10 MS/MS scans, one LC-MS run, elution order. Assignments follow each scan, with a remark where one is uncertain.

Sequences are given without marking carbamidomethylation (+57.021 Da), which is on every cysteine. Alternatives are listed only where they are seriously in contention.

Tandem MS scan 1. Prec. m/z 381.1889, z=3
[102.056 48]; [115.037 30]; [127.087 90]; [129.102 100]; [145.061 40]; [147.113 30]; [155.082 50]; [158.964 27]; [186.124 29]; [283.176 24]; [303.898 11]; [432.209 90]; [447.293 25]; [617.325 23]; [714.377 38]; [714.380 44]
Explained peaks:
y1 +K	147.113
y4 +P(ox)GD	432.209
y6 +GK	617.325
y7 +P	714.377
b2 +GP	155.082
y1-H2O	129.102
a2	127.087
int. SG	145.061
int. GK	186.124
int. PGK	283.176
imm(E)	102.056
Putative peptide: GPSGEPGKP(ox)GDK (40%)

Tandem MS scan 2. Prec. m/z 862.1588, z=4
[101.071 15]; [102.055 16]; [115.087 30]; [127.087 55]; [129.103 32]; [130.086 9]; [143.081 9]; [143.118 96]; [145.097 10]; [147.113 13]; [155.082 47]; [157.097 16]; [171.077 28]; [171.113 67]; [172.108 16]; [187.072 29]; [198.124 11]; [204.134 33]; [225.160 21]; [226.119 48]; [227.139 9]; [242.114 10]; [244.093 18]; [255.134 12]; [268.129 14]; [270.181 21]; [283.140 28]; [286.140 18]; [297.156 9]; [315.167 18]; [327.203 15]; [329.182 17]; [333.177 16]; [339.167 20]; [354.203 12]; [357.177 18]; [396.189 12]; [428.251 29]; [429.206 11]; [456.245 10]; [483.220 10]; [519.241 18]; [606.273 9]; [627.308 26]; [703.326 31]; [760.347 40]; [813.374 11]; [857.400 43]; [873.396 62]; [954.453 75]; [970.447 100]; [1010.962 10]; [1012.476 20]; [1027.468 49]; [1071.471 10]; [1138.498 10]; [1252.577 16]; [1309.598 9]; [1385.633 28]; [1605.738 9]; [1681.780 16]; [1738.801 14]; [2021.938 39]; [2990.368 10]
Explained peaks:
y1 +K	147.113
y2 +G	204.134
y3 +E	333.177
y5 +GE	519.241
y6 +S	606.273
y7 +P	703.326
y8 +G	760.347
y9 +P(ox)	873.396
y10 +P	970.447
y11 +G	1027.468
y13 +PQ	1252.577
y14 +G	1309.598
y33	2990.368
b2 +GL	171.113
b3 +V	270.181
b4 +G	327.203
b5 +E	456.245
y1-H2O	129.103
y1-NH3	130.086
y3-H2O	315.167
y12-NH3	1138.498
a2	143.118
a5	428.251
int. AA-CO	115.087
int. GP-CO	127.087
int. AA	143.081
int. GP	155.082
int. VG	157.097
int. P(ox)G	171.077
int. GE	187.072
int. PQ-CO	198.124
int. PQ	226.119
int. P(ox)GA	242.114
int. P(ox)GP	268.129
int. GPQ	283.140
int. VGE	286.140
int. AAGP	297.156
int. P(ox)GPA	339.167
int. QGPP(ox)	396.189
int. NKGE	429.206
int. P(ox)GPAGS	483.220
imm(Q)	101.071
imm(E)	102.055
Putative peptide: GLVGEP(ox)GPAGSKGESGNKGEP(ox)GAAGPQGPP(ox)GPSGEEGK (25%); or GLVGEP(ox)GPAGSKGESGNKGEP(ox)GAAGPQGP(ox)PGPSGEEGK (5%); or GLVGEP(ox)GP(ox)AGSKGESGNKGEPGAAGPQGPP(ox)GPSGEEGK (5%)
The doubt is over which residue is modified.

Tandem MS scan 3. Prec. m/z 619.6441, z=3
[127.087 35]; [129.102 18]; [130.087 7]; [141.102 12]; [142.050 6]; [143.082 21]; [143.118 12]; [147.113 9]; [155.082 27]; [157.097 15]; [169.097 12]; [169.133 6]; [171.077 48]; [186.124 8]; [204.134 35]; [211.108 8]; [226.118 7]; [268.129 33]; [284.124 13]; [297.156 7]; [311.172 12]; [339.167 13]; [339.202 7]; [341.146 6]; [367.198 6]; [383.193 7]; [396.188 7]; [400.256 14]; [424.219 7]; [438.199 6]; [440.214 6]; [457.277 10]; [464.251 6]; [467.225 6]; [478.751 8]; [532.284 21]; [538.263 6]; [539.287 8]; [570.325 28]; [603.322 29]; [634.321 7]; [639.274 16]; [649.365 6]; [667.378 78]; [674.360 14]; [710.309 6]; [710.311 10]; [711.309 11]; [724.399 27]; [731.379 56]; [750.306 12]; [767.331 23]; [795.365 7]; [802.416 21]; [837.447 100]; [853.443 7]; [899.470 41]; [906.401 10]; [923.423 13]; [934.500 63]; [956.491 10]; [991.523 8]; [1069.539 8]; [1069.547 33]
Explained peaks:
y1 +K	147.113
y2 +G	204.134
y4 +PV	400.256
y5 +G	457.277
y6 +P(ox)	570.325
y7 +P	667.378
y8 +G	724.399
y9 +P(ox)	837.447
y10 +P	934.500
y11 +G	991.523
b2 +VG	157.097
b4 +P(ox)P(ox)	383.193
b5 +G	440.214
b9	795.365
b11 +AG	923.423
y1-NH3	130.087
y2-H2O	186.124
b11-NH3	906.401
a2	129.102
int. GP-CO	127.087
int. GP(ox)-CO	143.082
int. GP	155.082
int. GP(ox)	171.077
int. PP(ox)	211.108
int. AGP	226.118
int. P(ox)GP	268.129
int. GP(ox)P(ox)	284.124
int. GPVG	311.172
int. AGPP(ox)	339.167
int. GP(ox)P(ox)G	341.146
int. P(ox)GPV	367.198
int. P(ox)GPVG	424.219
int. P(ox)GPP(ox)G	438.199
int. PP(ox)GPV	464.251
Putative peptide: VGP(ox)P(ox)GPSGNAGPP(ox)GPP(ox)GPVGK (35%); or VGPP(ox)GP(ox)SGNAGPP(ox)GPP(ox)GPVGK (35%)
The doubt is over which residue is modified.

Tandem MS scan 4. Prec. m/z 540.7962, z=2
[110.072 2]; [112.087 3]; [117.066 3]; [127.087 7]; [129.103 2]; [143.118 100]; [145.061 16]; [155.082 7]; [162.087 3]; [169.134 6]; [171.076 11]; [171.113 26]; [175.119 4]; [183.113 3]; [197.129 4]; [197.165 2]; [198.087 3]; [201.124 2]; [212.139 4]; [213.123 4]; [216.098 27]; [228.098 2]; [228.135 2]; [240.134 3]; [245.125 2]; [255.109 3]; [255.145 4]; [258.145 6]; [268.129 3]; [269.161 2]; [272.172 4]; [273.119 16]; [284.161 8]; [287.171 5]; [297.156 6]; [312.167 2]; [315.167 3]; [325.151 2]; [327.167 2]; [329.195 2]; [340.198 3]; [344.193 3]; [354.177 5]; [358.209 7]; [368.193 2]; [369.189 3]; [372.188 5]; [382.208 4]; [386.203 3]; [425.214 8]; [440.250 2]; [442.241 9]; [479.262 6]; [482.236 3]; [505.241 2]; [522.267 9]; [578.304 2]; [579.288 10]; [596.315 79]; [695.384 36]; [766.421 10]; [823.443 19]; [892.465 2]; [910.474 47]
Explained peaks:
y1 +R	175.119
y2 +P	272.172
y3 +G	329.195
y4 +P(ox)	442.241
y6 +GP	596.315
y7 +V	695.384
y8 +A	766.421
y9 +G	823.443
y10 +S	910.474
b2 +GI	171.113
b3 +S	258.145
b4 +G	315.167
b5 +A	386.203
y2-NH3	255.145
y3-NH3	312.167
y4-NH3	425.214
y5-NH3	522.267
y6-NH3	579.288
y10-H2O	892.465
b3-H2O	240.134
b4-H2O	297.156
b5-H2O	368.193
a2	143.118
a4	287.171
a5	358.209
int. SG-CO	117.066
int. GP-CO	127.087
int. SG	145.061
int. GP	155.082
int. P(ox)G	171.076
int. IS-H2O	183.113
int. SGA-H2O	198.087
int. IS	201.124
int. SGA	216.098
int. GAV	228.135
int. GPP(ox)	268.129
int. GPP(ox)G	325.151
imm(R-NH3)	112.087
Putative peptide: GISGAVGPP(ox)GPR (75%)

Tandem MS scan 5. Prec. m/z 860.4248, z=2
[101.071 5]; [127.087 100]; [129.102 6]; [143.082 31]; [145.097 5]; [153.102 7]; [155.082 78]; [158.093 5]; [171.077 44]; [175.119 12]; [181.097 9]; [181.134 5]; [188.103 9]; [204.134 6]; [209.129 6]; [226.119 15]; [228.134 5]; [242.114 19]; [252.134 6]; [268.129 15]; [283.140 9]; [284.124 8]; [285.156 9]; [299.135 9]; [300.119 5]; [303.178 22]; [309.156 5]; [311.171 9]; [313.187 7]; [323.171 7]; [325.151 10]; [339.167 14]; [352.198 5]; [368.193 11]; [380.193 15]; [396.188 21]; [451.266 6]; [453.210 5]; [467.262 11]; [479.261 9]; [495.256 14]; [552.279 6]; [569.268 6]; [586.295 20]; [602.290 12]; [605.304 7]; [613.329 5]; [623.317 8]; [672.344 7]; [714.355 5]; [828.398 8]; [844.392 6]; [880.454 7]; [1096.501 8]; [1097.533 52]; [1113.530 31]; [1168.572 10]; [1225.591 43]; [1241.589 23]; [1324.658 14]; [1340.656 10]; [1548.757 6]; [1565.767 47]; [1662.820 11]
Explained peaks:
y1 +R	175.119
y3 +AG	303.178
y6 +PGE	586.295
y8 +GA	714.355
y9 +N	828.398
y12 +P(ox)GV	1097.533
y13 +A	1168.572
y14 +G	1225.591
y15 +V	1324.658
y18 +P(ox)GA	1565.767
y19 +P	1662.820
b2 +GP	155.082
b3 +P(ox)	268.129
b4 +G	325.151
b5 +A	396.188
b6 +V	495.256
b7 +G	552.279
b8 +A	623.317
y1-NH3	158.093
y6-NH3	569.268
b8-H2O	605.304
a2	127.087
a5	368.193
a6	467.262
int. P(ox)G-CO	143.082
int. P(ox)G	171.077
int. GAP	226.119
int. GAV	228.134
int. P(ox)GA	242.114
int. GAPG	283.140
int. PGE	284.124
int. GAVG	285.156
int. GAP(ox)G	299.135
int. PP(ox)GA	339.167
Putative peptide: GPP(ox)GAVGAP(ox)GVNGAPGEAGR (70%)

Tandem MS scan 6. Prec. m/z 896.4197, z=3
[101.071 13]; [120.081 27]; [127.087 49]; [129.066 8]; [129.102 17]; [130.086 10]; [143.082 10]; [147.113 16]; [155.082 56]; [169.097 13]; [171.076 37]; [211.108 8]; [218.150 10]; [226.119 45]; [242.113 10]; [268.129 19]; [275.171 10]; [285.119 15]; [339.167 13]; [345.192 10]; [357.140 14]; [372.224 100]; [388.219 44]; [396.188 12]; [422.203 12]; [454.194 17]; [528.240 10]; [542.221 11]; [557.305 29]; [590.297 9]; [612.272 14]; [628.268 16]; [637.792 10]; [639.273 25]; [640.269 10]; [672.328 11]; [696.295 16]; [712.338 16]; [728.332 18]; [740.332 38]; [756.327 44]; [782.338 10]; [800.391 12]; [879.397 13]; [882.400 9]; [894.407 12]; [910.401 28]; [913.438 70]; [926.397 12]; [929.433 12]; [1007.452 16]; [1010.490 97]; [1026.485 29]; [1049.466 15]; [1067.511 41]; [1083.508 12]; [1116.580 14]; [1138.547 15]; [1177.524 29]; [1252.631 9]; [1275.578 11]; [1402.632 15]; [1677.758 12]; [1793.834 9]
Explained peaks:
y1 +K	147.113
y2 +A	218.150
y3 +G	275.171
y4 +P	372.224
y6 +GQ	557.305
y7 +D	672.328
y9 +GA	800.391
y10 +P(ox)	913.438
y11 +P	1010.490
y12 +G	1067.511
y13 +A	1138.547
b2 +GA	129.066
b3 +P(ox)	242.113
b8	756.327
b10 +PG	910.401
b11 +P	1007.452
b13 +P(ox)G	1177.524
b14++ +P	637.792
b16 +AG	1402.632
b19 +FAG	1677.758
y1-H2O	129.102
y1-NH3	130.086
b20-NH3++	879.397
a2	101.071
a8	728.332
a10	882.400
int. PG-CO	127.087
int. P(ox)G-CO	143.082
int. PG	155.082
int. PA	169.097
int. P(ox)G	171.076
int. PP(ox)	211.108
int. QP	226.119
int. GPP(ox)	268.129
int. P(ox)GPA	339.167
int. AP(ox)GD	357.140
int. P(ox)GPAG	396.188
int. PGPP(ox)G	422.203
int. PP(ox)GAD	454.194
int. P(ox)GADGQ	542.221
int. P(ox)GDRGE	628.268
imm(F)	120.081
Putative peptide: GAP(ox)GDRGEPGPP(ox)GPAGFAGPP(ox)GADGQPGAK (50%); or GAPGDRGEP(ox)GPP(ox)GPAGFAGPP(ox)GADGQPGAK (20%)
The doubt is over which residue is modified.

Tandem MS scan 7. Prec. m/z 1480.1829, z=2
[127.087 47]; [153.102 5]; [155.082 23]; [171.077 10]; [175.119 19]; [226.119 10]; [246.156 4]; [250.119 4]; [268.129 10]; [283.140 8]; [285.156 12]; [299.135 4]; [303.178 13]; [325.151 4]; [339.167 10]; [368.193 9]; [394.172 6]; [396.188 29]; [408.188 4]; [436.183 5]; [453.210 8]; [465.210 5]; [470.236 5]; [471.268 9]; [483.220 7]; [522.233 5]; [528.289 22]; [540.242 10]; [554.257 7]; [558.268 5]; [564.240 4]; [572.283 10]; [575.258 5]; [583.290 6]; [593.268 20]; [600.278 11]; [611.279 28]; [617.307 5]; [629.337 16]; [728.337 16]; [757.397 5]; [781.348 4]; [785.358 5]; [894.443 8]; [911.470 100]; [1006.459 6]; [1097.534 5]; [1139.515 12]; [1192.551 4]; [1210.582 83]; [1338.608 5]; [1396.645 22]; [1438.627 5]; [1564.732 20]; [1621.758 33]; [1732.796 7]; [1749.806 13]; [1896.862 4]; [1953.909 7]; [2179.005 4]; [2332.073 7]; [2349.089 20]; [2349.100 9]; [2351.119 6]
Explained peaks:
y1 +R	175.119
y2 +A	246.156
y3 +G	303.178
y5 +PA	471.268
y6 +G	528.289
y7 +T	629.337
y8 +Q	757.397
y10 +PG	911.470
y12 +GE	1097.534
y13 +P(ox)	1210.582
y15 +GE	1396.645
y17 +PA	1564.732
y18 +G	1621.758
y21 +GFQ	1953.909
y23 +PQ	2179.005
y25 +P(ox)G	2349.089
b2 +GP	155.082
b3 +P(ox)	268.129
b4 +G	325.151
b5 +A	396.188
b6 +S	483.220
b7 +G	540.242
b8 +A	611.279
b10 +P(ox)G	781.348
b12 +PQ	1006.459
b15 +GFQ	1338.608
y10-NH3	894.443
y19-NH3	1732.796
y25-NH3	2332.073
b3-H2O	250.119
b6-H2O	465.210
b7-H2O	522.233
b8-H2O	593.268
a2	127.087
a5	368.193
int. P(ox)G	171.077
int. PQ	226.119
int. GPQ	283.140
int. GAP(ox)G	299.135
int. PP(ox)GA	339.167
int. P(ox)GPQG	453.210
int. PQGFQ	558.268
int. P(ox)GPQGF	600.278
Putative peptide: GPP(ox)GASGAP(ox)GPQGFQGPAGEP(ox)GEPGQTGPAGAR (70%)

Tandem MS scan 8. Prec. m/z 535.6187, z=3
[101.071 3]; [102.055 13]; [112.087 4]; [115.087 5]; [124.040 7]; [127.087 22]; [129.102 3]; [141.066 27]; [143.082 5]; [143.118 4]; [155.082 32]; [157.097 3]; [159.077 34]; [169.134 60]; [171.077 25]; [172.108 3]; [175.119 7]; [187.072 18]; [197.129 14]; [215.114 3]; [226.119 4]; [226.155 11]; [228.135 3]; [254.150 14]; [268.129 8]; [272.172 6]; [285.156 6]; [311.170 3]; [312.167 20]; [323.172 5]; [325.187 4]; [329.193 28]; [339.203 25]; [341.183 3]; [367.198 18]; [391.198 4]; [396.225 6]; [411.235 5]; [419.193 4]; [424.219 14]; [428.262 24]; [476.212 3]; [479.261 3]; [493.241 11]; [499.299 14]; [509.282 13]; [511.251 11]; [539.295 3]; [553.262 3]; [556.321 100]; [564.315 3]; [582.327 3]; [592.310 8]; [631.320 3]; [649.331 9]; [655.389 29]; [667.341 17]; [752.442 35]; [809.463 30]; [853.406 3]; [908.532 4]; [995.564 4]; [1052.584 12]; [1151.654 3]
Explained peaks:
y1 +R	175.119
y2 +P	272.172
y3 +G	329.193
y4 +V	428.262
y5 +A	499.299
y6 +G	556.321
y7 +V	655.389
y8 +P	752.442
y9 +G	809.463
y10 +V	908.532
y11 +S	995.564
y12 +G	1052.584
y13 +V	1151.654
b2 +GE	187.072
b6	553.262
b10	853.406
y3-NH3	312.167
y4-NH3	411.235
y6-NH3	539.295
a2	159.077
int. GP-CO	127.087
int. VG-CO	129.102
int. P(ox)G-CO	143.082
int. GP	155.082
int. VG	157.097
int. PV-CO	169.134
int. P(ox)G	171.077
int. PV	197.129
int. VGA	228.135
int. GPV	254.150
int. P(ox)GP	268.129
int. GAVG	285.156
int. GPVG	311.170
int. PVGA	325.187
int. PVGS	341.183
int. P(ox)GPV	367.198
int. P(ox)GPVG	424.219
int. P(ox)GPVGS	511.251
imm(E)	102.055
imm(R-NH3)	112.087
Putative peptide: GEP(ox)GPVGSVGPVGAVGPR (70%)

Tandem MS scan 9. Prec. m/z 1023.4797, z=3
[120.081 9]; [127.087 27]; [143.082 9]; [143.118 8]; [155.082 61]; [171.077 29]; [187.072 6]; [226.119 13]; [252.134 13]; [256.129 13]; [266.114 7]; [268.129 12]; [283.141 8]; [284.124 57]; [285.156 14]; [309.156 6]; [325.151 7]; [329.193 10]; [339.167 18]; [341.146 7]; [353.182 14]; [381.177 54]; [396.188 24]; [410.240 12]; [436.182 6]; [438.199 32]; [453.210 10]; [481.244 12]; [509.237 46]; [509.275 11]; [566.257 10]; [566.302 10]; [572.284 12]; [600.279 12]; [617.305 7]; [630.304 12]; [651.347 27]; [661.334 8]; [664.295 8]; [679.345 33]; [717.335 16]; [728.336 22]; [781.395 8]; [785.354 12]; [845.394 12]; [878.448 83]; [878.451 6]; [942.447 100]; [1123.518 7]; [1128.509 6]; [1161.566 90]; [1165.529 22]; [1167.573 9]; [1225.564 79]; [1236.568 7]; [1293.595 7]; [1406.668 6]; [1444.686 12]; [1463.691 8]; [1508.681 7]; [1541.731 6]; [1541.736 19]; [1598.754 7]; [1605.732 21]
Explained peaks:
y3 +GPR	329.193
y6 +GPM(ox)	630.304
y7 +S	717.335
y9 +GA	845.394
y10 +P	942.447
y12 +GE	1128.509
y13 +P	1225.564
y16 +PGE	1508.681
y17 +P	1605.732
b8	679.345
b15	1406.668
b16 +G	1463.691
y6-CH4SO	566.302
y9-CH4SO	781.395
y10-CH4SO	878.448
y13-CH4SO	1161.566
y16-CH4SO	1444.686
y17-CH4SO	1541.736
y18-CH4SO	1598.754
b8-H2O	661.334
a2	143.118
a8	651.347
int. PGA	226.119
int. GPP	252.134
int. PGE-H2O	266.114
int. P(ox)GP	268.129
int. GPQ	283.141
int. PGE	284.124
int. GPPG	309.156
int. GPP(ox)G	325.151
int. PP(ox)GA	339.167
int. GEPG	341.146
int. P(ox)GPP(ox)	381.177
int. P(ox)GPQ	396.188
int. P(ox)GPP(ox)G	438.199
int. P(ox)GPQG	453.210
int. P(ox)GPP(ox)GA	509.237
int. P(ox)GPQGF	600.279
imm(F)	120.081
Putative peptide: GLP(ox)GPP(ox)GAP(ox)GPQGFQGPPGEPGEPGASGPM(ox)GPR (20%); or GLP(ox)GPP(ox)GAP(ox)GPQGFQGPPGEPGEPGASGP(ox)MGPR (15%)
The doubt is over which residue is modified.

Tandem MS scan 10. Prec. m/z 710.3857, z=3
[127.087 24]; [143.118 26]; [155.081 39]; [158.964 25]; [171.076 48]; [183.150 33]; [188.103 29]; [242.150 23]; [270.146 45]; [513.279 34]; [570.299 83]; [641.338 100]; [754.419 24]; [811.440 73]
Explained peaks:
y5	513.279
y6 +G	570.299
y7 +A	641.338
y8 +I	754.419
y9 +G	811.440
a2	143.118
int. PG-CO	127.087
int. PG	155.081
int. P(ox)G	171.076
int. GIA	242.150
Putative peptide: GLPGVAGSLGEP(ox)GPLGIAGPP(ox)GAR (20%); or GLP(ox)GVAGSLGEPGPLGIAGPP(ox)GAR (15%)
The doubt is over which residue is modified.

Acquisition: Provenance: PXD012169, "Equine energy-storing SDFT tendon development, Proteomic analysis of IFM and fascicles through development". Organism: Equus caballus. Experimental condition: material: superficial digital flexor tendon fascicles. Enzyme: trypsin. What were the spectra measured on? Q Exactive.